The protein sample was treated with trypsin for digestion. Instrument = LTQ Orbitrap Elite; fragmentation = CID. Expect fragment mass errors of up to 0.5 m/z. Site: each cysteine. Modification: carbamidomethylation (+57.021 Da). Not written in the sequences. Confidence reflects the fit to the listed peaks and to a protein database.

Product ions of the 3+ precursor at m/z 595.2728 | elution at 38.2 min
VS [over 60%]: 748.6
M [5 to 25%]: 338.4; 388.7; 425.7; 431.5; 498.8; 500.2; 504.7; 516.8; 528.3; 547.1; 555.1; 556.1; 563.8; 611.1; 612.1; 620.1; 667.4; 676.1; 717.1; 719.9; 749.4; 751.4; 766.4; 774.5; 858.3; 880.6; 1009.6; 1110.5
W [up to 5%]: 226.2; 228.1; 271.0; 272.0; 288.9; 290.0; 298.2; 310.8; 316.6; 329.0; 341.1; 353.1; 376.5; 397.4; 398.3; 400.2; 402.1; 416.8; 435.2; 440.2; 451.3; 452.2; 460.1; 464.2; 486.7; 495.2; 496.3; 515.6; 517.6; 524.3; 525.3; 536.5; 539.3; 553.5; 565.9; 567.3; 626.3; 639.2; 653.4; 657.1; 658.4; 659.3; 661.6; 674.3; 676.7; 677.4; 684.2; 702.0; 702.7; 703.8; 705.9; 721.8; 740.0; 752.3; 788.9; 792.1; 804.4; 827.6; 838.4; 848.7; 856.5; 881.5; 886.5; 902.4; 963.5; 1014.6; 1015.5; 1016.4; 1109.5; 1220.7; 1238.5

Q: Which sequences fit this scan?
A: CQGSLETQEYHLYR
Reliability: very strong

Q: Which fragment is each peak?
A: [(528.3, "b5-H2O"), (547.1, "y8-NH3++"), (555.1, "y8++"), (611.1, "y9-H2O++ or y9-NH3++"), (620.1, "y9++"), (667.4, "b11++ or y10-H2O++"), (676.1, "y10++"), (719.9, "y11++"), (748.6, "y12++"), (751.4, "y5"), (752.3, "y5 iso1"), (880.6, "y6"), (881.5, "y6 iso1"), (1109.5, "y8"), (1238.5, "y9")]

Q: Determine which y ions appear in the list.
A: y5, y6, y8, y9, y10, y11 and y12.